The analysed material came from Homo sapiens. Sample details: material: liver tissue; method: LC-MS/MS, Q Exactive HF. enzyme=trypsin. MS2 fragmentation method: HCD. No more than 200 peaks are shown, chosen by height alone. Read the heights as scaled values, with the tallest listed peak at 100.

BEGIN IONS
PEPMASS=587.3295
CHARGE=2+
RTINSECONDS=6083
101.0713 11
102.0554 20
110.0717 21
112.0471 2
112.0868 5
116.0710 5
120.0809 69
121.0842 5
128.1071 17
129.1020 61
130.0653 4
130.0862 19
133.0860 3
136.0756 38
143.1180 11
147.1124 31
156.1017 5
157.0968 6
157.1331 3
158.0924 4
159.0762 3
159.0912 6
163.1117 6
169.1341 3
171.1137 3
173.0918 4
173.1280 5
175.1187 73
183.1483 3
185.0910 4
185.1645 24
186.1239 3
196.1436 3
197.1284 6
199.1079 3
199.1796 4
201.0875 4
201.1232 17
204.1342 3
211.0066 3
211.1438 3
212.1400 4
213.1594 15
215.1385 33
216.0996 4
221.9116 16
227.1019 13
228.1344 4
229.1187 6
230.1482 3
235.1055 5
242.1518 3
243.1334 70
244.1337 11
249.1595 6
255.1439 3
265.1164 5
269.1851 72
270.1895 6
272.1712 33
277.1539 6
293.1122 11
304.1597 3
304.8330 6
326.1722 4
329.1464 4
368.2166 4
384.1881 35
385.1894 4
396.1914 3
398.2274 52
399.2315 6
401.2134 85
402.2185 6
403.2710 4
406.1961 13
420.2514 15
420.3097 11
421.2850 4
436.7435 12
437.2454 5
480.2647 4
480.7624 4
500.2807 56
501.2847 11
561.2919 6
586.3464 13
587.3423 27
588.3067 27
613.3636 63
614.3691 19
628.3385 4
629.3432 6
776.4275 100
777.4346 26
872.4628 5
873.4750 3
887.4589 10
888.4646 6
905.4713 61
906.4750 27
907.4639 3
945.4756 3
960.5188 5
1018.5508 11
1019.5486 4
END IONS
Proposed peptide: [+42.0106]-IIEYLVPER 0.99
Mods: acetylation on the N-terminus
Chemical formula: C55H88N12O16
Intensity explained: 64%
Protein: Formimidoyltransferase-cyclodeaminase (FTCD, O95954)
Precursor neutral mass: 1172.644 Da
Stretches of unproven order: none
Peak identities: 102.06 is imm(E), 112.09 is imm(R-NH3), 128.11 is a1+, 136.08 is imm(Y), 156.10 is b1+, 158.09 is y1-NH3+, 169.13 is internal-VP-CO, 175.12 is y1+, 185.16 is internal-LV-CO, 197.13 is internal-VP, 199.11 is internal-PE-CO, 213.16 is internal-LV, 215.14 is internal-IE-CO, 227.10 is internal-PE, 243.13 is internal-IE, 249.16 is internal-YL-CO, 265.12 is internal-EY-CO, 269.19 is b2+, 270.19 is b2+ isotope, 277.15 is internal-YL, 293.11 is internal-EY, 304.16 is y2+, 326.17 is internal-VPE, 384.19 is y3-NH3+, 385.19 is y3-NH3+ isotope, 398.23 is b3+, 399.23 is b3+ isotope, 401.21 is y3+, 402.22 is y3+ isotope, 406.20 is internal-IEY, 500.28 is y4+, 501.28 is y4+ isotope, 561.29 is b4+, 613.36 is y5+, 614.37 is y5+ isotope, 776.43 is y6+, 777.43 is y6+ isotope, 887.46 is y7-H2O+, 888.46 is y7-H2O+ isotope, 905.47 is y7+, 906.48 is y7+ isotope, 1018.55 is y8+, 1019.55 is y8+ isotope